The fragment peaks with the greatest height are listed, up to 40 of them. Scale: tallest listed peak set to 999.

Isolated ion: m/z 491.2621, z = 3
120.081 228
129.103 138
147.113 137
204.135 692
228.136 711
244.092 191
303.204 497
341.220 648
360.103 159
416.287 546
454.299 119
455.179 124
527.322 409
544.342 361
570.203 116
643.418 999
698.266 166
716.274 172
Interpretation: EDDLNEIVQLVGK (0.99)
Modifications: none | Share of listed intensity explained: 95% | Backbone bonds with an ion: 8 of 12 | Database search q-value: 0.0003 | Stretches of unproven order: E1-D3, L4-E6
Assigned peaks:
120.081 228 n/a
129.103 138 y1-H2O
147.113 137 y1
204.135 692 y2
228.136 711 int LN
244.092 191 int NE
303.204 497 y3
341.220 648 int IVQ
360.103 159 b3
416.287 546 y4
454.299 119 n/a
455.179 124 b4-H2O
527.322 409 y5-NH3
544.342 361 y5
570.203 116 b5-NH3
643.418 999 y6
698.266 166 b6-H2O
716.274 172 b6

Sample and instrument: Material from Arabidopsis thaliana was analysed. Sample details: strain: Col-0; genotype: wild type; material: seedlings (cotyledons); treatment: lincomycin; time: 6 days after sowing; extract: soluble protein fraction. The proteins were cleaved with trypsin. The instrument used was Q Exactive.